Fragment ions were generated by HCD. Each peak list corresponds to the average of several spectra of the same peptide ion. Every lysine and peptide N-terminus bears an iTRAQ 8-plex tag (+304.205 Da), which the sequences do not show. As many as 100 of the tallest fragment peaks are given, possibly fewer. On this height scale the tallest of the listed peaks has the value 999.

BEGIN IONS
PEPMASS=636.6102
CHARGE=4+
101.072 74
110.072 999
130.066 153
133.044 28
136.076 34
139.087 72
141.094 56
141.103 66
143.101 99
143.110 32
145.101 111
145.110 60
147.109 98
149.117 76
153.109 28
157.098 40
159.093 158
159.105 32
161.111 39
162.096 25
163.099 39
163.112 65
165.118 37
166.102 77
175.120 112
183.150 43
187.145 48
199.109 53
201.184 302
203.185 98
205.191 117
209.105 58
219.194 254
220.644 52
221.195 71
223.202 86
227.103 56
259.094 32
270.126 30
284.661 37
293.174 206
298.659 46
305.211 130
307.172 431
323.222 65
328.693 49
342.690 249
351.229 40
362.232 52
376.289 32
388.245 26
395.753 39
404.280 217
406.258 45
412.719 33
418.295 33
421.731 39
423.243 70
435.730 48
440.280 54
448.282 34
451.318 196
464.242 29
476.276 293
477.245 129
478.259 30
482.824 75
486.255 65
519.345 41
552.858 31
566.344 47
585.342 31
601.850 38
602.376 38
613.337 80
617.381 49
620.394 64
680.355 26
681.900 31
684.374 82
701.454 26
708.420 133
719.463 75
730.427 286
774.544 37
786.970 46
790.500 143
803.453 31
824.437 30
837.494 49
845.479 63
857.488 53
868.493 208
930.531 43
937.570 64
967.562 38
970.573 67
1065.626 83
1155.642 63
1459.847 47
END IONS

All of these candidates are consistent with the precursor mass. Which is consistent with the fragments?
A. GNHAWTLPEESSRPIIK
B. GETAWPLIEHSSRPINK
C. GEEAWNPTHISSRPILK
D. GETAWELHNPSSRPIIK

Final answer: A, GNHAWTLPEESSRPIIK. Ion matches (b and y): 18 for A, 3 for B, 4 for C and 4 for D.

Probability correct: 99%
Identified fragments:
110.07: immonium H
307.17: b3++
476.28: b2+
730.43: y10++
342.69: b4++
451.32: y1+
159.09: immonium W
305.21: whole tag
477.25: b6-H2O++
684.37: b4+
613.34: b3+
486.26: b6++
362.23: b1+
837.49: y12++
617.38: y8++
435.73: b5++
1459.85: y10+
298.66: b3-NH3++
786.97: y11++
930.53: y13++
774.54: y4+
448.28: a2+
585.34: a3+
552.86: y7++
681.90: y9++